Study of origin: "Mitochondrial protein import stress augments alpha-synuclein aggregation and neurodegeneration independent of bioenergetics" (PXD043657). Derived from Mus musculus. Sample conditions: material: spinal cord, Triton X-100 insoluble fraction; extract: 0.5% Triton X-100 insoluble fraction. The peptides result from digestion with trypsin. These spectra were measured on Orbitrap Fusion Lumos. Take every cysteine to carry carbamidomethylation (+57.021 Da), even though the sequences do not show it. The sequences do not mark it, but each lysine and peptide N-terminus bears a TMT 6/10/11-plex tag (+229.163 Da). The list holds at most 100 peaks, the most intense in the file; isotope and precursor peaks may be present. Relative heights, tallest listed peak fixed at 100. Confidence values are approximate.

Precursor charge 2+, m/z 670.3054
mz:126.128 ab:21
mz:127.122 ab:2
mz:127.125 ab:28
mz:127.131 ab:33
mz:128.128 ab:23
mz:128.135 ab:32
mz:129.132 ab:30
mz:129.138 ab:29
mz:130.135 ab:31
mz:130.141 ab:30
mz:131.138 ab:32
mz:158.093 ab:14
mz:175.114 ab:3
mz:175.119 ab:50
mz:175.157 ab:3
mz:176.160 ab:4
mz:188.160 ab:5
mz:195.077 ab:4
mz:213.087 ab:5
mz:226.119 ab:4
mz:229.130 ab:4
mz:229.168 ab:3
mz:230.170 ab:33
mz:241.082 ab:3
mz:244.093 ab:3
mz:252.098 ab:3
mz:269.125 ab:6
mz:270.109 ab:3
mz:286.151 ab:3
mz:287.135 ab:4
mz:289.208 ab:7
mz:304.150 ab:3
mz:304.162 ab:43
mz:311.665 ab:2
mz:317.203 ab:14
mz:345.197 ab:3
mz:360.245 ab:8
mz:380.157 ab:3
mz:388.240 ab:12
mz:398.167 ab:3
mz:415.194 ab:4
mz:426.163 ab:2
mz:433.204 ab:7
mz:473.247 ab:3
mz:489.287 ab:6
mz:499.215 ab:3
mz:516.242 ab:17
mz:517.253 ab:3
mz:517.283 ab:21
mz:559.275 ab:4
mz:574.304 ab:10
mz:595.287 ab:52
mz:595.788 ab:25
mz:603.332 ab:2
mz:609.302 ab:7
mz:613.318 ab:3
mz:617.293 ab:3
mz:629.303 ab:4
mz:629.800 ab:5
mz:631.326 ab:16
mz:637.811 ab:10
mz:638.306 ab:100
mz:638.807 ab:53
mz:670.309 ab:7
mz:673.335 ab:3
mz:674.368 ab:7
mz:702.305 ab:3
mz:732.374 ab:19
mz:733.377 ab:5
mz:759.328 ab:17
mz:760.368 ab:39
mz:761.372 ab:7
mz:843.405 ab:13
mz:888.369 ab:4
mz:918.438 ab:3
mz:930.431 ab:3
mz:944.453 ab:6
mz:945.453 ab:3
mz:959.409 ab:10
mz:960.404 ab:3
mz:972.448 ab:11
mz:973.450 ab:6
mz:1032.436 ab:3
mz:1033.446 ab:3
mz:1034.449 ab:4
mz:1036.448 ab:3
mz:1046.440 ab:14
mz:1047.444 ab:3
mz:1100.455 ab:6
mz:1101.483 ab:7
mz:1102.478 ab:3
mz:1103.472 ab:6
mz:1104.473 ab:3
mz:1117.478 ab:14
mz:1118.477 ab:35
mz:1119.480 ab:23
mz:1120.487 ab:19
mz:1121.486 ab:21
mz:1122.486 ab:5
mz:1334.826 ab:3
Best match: SAEGGEM(+15.99)EER [99%]
Error: +2.8 ppm
Cleavages seen: 9 of 9
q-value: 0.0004
Protein match: Calcium-transporting ATPase (Atp2b3, Q0VF55)
Protein positions: 336-345
Protein's organism: Mus musculus
Precursor neutral mass: 1338.596 Da
Residues the ladder does not order: none
Marked peaks: 126.128 is tag reporter | 127.122 is tag reporter | 127.125 is tag reporter | 127.131 is tag reporter | 128.128 is tag reporter | 128.135 is tag reporter | 129.132 is tag reporter | 129.138 is tag reporter | 130.135 is tag reporter | 130.141 is tag reporter | 131.138 is tag reporter | 158.093 is y(1)-NH3 | 175.119 is y(1) | 230.170 is intact tag | 244.093 is int EGG | 286.151 is y(2)-H2O | 287.135 is y(2)-NH3 | 289.208 is a(1) | 304.162 is y(2) | 317.203 is b(1) | 360.245 is a(2) | 388.240 is b(2) | 415.194 is y(3)-H2O | 433.204 is y(3) | 489.287 is a(3) | 516.242 is y(4)-CH4SO | 517.283 is b(3) | 574.304 is b(4) | 603.332 is a(5) | 613.318 is b(5)-H2O | 631.326 is b(5) | 638.306 is precursor-CH4SO 2+ | 638.807 is precursor-CH4SO 2+ isotope | 670.309 is precursor 2+ | 702.305 is y(6)-CH4SO | 732.374 is a(6) | 733.377 is a(6) isotope | 759.328 is y(7)-CH4SO | 760.368 is b(6) | 761.372 is b(6) isotope | 843.405 is b(7)-CH4SO | 888.369 is y(8)-CH4SO | 959.409 is y(9)-CH4SO | 960.404 is y(9)-CH4SO isotope | 972.448 is b(8)-CH4SO | 973.450 is b(8)-CH4SO isotope | 1036.448 is b(8)